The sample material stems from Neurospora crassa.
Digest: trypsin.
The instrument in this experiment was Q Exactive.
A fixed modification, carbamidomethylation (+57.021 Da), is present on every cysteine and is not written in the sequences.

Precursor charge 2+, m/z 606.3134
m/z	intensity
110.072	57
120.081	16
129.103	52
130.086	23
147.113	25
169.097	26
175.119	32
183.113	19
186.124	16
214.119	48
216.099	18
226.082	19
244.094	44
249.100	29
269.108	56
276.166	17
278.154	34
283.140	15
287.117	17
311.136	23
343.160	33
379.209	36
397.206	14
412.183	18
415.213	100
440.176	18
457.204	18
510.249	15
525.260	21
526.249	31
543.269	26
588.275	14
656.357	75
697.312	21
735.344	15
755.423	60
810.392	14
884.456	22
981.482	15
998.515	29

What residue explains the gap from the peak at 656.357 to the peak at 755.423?
The spacing comes out at 99.066. That corresponds to valine (V), residue mass 99.068.

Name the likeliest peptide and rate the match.
GGVNEVLQHMK
Probability correct: 99%

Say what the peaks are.
mz,ion
110.072,Imm-H
129.103,y1-H2O
130.086,y1-NH3
147.113,y1
186.124,a3
214.119,b3
216.099,internal NE-CO
226.082,internal NE-H2O
244.094,internal NE
269.108,internal HM
278.154,y2
311.136,b4-NH3
343.160,internal VNE
379.209,internal LQH
415.213,y3
440.176,b5-NH3
457.204,b5
510.249,internal LQHM
525.260,y4-H2O
526.249,y4-NH3
543.269,y4
656.357,y5
755.423,y6
981.482,y8-NH3
998.515,y8

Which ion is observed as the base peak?
The annotation at m/z 415.213 is y3, which stands for the last 3 residues (HMK), charge 1+.

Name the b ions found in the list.
b3 and b5.

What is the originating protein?
Glucose-6-phosphate isomerase (pgi-1, Q7S986), residues 132 to 142.

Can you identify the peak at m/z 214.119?
You are looking at b3 at m/z 214.119, which corresponds to the first 3 residues (GGV), charge 1+.